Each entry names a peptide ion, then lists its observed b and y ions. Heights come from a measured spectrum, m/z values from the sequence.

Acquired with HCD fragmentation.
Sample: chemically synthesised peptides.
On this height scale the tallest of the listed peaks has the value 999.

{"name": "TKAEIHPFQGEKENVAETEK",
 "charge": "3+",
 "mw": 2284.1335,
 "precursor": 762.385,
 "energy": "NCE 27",
 "peak_list": [[1028.503, 999, "y18²⁺"], [803.391, 624, "y14²⁺"], [871.921, 337, "y15²⁺"], [680.373, 260, "b6"], [928.463, 248, "y16²⁺"], [681.331, 243, "y12²⁺"], [230.150, 240, "b2"], [992.984, 215, "y17²⁺"], [1005.500, 133, "b18²⁺"], [147.113, 119, "y1"], [748.381, 108, "b13²⁺"], [543.314, 92, "b5"], [577.283, 84, "y5"], [676.351, 82, "y6"], [1070.021, 80, "b19²⁺"], [1605.776, 69, "y14"], [619.812, 61, "b11²⁺"], [919.437, 60, "y8"]]}

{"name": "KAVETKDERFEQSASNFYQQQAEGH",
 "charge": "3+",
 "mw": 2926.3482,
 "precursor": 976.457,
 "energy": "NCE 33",
 "peak_list": [[156.077, 999, "y1"], [213.098, 786, "y2"], [413.178, 348, "y4"], [342.141, 335, "y3"], [984.477, 177, "b17²⁺"], [910.942, 169, "b16²⁺"], [299.208, 167, "b3"], [960.417, 139, "y8"], [1066.008, 134, "b18²⁺"], [810.405, 103, "b14²⁺"], [772.420, 101, "b7"], [428.250, 96, "b4"], [797.354, 94, "y7"], [541.237, 93, "y5"], [200.139, 92, "b2"], [731.370, 86, "b12²⁺"], [1130.037, 77, "b19²⁺"], [853.921, 67, "b15²⁺"], [1107.485, 65, "y9"], [669.295, 63, "y6"], [529.285, 59, "b9²⁺"], [529.298, 59, "b5"], [667.341, 55, "b11²⁺"], [1200.036, 49, "y20²⁺"], [1078.475, 49, "y18²⁺"], [774.886, 47, "b13²⁺"], [1250.560, 45, "y21²⁺"], [1194.067, 44, "b20²⁺"], [1258.096, 43, "b21²⁺"], [1135.989, 41, "y19²⁺"], [1221.528, 38, "y10"], [657.393, 37, "b6"], [1358.136, 27, "b23²⁺"], [1400.134, 26, "y24²⁺"], [1364.615, 25, "y23²⁺"]]}

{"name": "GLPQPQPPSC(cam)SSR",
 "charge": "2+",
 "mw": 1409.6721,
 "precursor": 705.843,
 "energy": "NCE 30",
 "peak_list": [[1015.463, 999, "y9"], [790.351, 574, "y7"], [508.235, 336, "y9²⁺"], [620.791, 249, "y11²⁺"], [395.679, 175, "y7²⁺"], [396.224, 44, "b4"], [1240.574, 38, "y11"], [693.298, 35, "y6"], [1143.521, 30, "y10"], [918.410, 30, "y8"], [572.264, 15, "y10²⁺"], [268.166, 12, "b3"], [175.119, 11, "y1"], [171.113, 6, "b2"], [349.183, 5, "y3"], [509.214, 5, "y4"], [262.151, 5, "y2"], [677.333, 4, "y12²⁺"], [459.709, 4, "y8²⁺"], [596.246, 4, "y5"], [493.277, 3, "b5"]]}